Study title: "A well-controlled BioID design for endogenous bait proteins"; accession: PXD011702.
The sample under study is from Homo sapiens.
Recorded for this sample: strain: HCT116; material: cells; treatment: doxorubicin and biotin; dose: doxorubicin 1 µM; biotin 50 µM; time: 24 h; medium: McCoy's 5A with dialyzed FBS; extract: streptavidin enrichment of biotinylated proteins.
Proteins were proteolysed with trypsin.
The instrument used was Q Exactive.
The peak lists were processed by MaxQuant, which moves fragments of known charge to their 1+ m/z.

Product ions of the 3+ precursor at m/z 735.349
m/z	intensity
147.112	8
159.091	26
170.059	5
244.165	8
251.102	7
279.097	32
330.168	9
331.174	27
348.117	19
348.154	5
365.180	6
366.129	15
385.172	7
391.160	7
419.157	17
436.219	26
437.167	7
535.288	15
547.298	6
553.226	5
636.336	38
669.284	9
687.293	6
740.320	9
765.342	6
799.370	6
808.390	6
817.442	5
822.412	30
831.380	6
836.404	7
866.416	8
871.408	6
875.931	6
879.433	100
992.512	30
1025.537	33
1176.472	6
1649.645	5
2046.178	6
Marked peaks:
y1+ +K: 147.112
y2+ +P: 244.165
y12++: 636.336
y15++ +M[Oxidation]DQ: 831.380
Putative IDs: {"NLIDSM[Oxidation]DQSAFAGFSFVNPK": "60%"}